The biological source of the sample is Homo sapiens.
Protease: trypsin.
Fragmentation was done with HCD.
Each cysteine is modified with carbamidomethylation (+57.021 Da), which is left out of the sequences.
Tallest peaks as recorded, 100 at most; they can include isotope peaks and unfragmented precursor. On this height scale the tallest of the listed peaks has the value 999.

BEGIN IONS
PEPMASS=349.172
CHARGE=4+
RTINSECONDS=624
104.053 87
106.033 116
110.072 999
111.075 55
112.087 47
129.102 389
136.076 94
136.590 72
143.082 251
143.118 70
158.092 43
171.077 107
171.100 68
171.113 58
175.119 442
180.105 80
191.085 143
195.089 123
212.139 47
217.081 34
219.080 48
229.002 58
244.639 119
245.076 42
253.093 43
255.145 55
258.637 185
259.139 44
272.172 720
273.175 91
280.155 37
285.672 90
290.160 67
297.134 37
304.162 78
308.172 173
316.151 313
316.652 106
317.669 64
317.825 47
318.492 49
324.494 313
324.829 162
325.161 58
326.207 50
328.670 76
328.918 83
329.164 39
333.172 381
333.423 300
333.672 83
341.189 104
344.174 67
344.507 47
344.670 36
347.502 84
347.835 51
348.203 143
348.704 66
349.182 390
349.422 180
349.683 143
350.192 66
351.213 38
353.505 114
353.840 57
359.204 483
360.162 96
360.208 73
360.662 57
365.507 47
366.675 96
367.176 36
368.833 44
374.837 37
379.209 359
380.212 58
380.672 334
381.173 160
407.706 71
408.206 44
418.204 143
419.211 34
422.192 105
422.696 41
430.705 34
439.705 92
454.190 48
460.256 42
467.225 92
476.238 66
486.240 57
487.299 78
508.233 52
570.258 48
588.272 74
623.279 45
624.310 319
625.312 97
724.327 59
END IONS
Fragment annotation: 175.119 y(1), 272.172 y(2), 136.590 y(2)(2+), 359.204 y(3), 180.105 y(3)(2+), 487.299 y(4), 317.669 y(5)(2+), 439.705 y(7)(2+), 508.233 y(8)(2+), 195.089 b(2), 308.172 b(3), 379.209 b(4), 258.637 b(5)(2+), 316.151 b(6)(2+), 380.672 b(7)(2+), 454.190 b(8)(2+), 374.837 b(10)(3+), 158.092 y(1)-NH3, 255.145 y(2)-NH3, 341.189 y(3)-H2O, 171.100 y(3)-H2O(2+), 285.672 y(5)-CH4SO(2+), 407.706 y(7)-CH4SO(2+), 476.238 y(8)-CH4SO(2+), 290.160 b(3)-H2O, 351.213 a(4), 333.172 precursor-CH4SO(4+), 344.670 precursor-H2O(4+), 143.118 internal GL-CO, 171.113 internal GL, 217.081 internal DE-CO, 245.076 internal DE, 253.093 internal HD, 104.053 imm. M, 110.072 imm. H, 112.087 imm. R-NH3, 111.075 imm. H iso1, 259.139 b(5)(2+) iso1, 273.175 y(2) iso1, 316.652 b(6)(2+) iso1, 333.423 precursor-CH4SO(4+) iso1, 333.672 precursor-CH4SO(4+) iso2, 360.208 y(3) iso1, 380.212 b(4) iso1, 381.173 b(7)(2+) iso1, 408.206 y(7)-CH4SO(2+) iso1
Rank 1: HGLAHDEM[Oxidation]KSPR 0.99
Elemental formula: C57H92N20O19S | Intensity explained: 57% | Backbone bonds with an ion: 10 of 11 | Protein: Thyroid hormone receptor-associated protein 3 (THRAP3, Q9Y2W1) | Location: 689-700 | Neutral mass: 1392.659 Da